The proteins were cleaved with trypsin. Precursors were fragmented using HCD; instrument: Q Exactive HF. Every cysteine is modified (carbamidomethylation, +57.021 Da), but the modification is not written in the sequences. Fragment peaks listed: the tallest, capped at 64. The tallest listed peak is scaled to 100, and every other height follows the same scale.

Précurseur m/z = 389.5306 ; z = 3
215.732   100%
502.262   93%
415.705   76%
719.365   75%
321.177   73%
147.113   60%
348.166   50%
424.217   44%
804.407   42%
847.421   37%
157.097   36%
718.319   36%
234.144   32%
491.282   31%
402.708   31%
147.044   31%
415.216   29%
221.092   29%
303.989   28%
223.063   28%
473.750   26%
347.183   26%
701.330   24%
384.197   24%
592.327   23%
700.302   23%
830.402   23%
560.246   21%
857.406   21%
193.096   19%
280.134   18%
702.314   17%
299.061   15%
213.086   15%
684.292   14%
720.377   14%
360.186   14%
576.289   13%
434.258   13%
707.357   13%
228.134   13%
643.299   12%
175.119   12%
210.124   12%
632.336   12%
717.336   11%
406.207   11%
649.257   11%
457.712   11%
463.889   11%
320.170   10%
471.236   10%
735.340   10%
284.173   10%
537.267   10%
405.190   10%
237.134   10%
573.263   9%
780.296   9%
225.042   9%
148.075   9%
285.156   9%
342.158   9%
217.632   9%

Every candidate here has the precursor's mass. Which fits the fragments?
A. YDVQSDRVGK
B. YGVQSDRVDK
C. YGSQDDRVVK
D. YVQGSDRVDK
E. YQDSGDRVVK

B
Per candidate, the matched b and y ions number 2 for A, 9 for B, 4 for C, 5 for D and 2 for E.

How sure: 0.99
Identified fragments:
147.11	y1
632.34	y5
719.37	y6
360.19	y6^2+
847.42	y7
424.22	y7^2+
473.75	y8^2+
502.26	y9^2+
221.09	b2
830.40	y7-17
415.22	y7-18^2+
415.71	y7-17^2+
193.10	a2
285.16	internal GVQ